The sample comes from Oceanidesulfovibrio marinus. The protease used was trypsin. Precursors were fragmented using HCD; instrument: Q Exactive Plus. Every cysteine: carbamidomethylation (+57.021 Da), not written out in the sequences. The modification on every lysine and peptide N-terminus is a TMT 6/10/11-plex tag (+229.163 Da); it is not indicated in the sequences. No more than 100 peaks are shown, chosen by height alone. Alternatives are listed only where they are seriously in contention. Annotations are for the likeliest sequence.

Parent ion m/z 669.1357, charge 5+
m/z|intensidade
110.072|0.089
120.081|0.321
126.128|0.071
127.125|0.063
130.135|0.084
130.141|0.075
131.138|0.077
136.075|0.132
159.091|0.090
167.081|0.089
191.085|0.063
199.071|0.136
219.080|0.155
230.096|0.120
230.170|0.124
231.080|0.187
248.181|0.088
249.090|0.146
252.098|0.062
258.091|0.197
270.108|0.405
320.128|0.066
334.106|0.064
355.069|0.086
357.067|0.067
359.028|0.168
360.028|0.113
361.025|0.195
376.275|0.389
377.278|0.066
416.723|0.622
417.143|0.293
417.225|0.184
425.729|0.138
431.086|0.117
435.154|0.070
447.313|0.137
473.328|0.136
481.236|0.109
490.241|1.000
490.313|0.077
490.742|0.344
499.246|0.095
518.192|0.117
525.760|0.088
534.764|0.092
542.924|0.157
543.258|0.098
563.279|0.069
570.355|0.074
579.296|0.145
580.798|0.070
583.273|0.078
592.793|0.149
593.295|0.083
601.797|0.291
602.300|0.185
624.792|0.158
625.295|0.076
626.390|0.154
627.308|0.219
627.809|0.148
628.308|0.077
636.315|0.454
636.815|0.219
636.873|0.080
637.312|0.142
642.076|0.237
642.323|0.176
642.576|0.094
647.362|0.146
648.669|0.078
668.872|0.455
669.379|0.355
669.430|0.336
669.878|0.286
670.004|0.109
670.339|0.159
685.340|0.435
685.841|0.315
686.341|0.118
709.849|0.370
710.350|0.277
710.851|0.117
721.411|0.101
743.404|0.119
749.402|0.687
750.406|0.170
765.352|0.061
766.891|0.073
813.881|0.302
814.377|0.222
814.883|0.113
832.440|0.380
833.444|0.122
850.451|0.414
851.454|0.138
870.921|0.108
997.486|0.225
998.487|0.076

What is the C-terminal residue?
Lysine, K.

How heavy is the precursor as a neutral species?
Neutral mass: 3340.642 Da; formula: (m/z − 1.00728) × 5.

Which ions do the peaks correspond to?
110.072,Imm-H
120.081,Imm-F
126.128,tag reporter
127.125,tag reporter
130.135,tag reporter
130.141,tag reporter
131.138,tag reporter
230.170,whole tag
376.275,y1
377.278,y1 isotope
542.924,y12+++
543.258,y12+++ isotope
563.279,b8-H2O++
570.355,y3
627.308,b9-H2O++
627.809,b9-H2O++ isotope
628.308,b9-H2O++ 2nd isotope
636.315,b9++
636.815,b9++ isotope
637.312,b9++ 2nd isotope
685.340,y10++
685.841,y10++ isotope
686.341,y10++ 2nd isotope
709.849,b10++
710.350,b10++ isotope
710.851,b10++ 2nd isotope
743.404,b4
765.352,y11++
813.881,y12++
814.377,y12++ isotope
814.883,y12++ 2nd isotope

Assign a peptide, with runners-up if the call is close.
HQFTPESSQFLLAPCPQCGEDLGHK, probability 99%